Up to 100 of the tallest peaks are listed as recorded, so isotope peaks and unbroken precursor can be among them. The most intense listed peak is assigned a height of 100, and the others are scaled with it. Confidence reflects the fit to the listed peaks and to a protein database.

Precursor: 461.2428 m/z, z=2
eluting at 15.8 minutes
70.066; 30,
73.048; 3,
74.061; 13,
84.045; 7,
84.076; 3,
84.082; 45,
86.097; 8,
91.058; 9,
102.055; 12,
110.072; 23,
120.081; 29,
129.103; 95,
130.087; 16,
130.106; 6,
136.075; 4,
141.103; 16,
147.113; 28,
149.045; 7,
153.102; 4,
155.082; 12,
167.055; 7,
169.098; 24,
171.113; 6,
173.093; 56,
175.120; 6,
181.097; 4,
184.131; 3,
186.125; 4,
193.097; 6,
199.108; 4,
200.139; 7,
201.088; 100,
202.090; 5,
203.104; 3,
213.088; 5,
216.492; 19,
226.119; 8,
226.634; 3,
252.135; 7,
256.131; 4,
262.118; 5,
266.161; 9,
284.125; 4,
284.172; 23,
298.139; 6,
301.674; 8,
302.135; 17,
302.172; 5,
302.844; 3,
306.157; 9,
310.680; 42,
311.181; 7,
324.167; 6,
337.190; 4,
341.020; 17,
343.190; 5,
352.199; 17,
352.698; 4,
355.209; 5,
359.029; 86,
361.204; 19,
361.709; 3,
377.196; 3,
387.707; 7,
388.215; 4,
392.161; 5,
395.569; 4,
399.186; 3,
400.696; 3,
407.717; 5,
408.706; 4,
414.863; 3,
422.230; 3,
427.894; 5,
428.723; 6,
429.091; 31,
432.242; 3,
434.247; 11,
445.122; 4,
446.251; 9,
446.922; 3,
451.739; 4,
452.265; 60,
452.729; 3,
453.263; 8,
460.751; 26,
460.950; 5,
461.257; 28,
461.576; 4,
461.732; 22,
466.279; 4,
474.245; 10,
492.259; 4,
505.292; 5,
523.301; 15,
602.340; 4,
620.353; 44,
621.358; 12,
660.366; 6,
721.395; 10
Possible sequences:
#1 AETPAPAHK - almost certain, 99%
Chemical formula: C40H64N12O13
Calculated monoisotopic mass: 920.4716 Da
Precursor error: -0.6 ppm
Cleavages seen: 7 of 8
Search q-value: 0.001
Source protein: Dihydrolipoyllysine-residue succinyltransferase component of 2-oxoglutarate dehydrogenase complex, mitochondrial (Dlst, Q9D2G2)
Location: 157-165
Neutral mass: 920.471 Da
Specificity: one end was not made by the enzyme
Annotation:
- y1, 147.113
- y2, 284.172
- y3, 355.209
- y4, 452.265
- y4(2+), 226.634
- y5, 523.301
- y6, 620.353
- y6(2+), 310.680
- y7, 721.395
- y7(2+), 361.204
- b2, 201.088
- b3, 302.135
- b4, 399.186
- y1-18, 129.103
- y1-17, 130.087
- y2-18, 266.161
- y7-18(2+), 352.199
- b3-18, 284.125
- a2, 173.093
- precursor-17(2+), 452.729
- internal-PA-28, 141.103
- internal-PA, 169.098
- internal-TP-28, 171.113
- internal-TP-18, 181.097
- internal-TP, 199.108
- internal-PAH, 306.157
- internal-PAPA, 337.190
- internal-APAH, 377.196
- internal-PAPAH, 474.245
- imm(P), 70.066
- imm(T), 74.061
- imm(E-18), 84.045
- imm(K-17), 84.082
- imm(E), 102.055
- imm(H), 110.072
- y1-18+i, 130.106
- b2+i, 202.090
- y6(2+)+i, 311.181
- y7-18(2+)+i, 352.698
- y7(2+)+i, 361.709
- y6+i, 621.358

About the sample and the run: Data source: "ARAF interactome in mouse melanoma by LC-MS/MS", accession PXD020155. Source species: Mus musculus. Sample details: strain: NRAS-mutated mouse melanoma cells; material: cultured melanoma cells; medium: HAM F-12 with 10% fetal bovine serum; extract: anti-ARAF immunoprecipitation, on-bead tryptic digest. Proteins were digested with trypsin. Spectra from Q Exactive HF-X, fragmentation method HCD.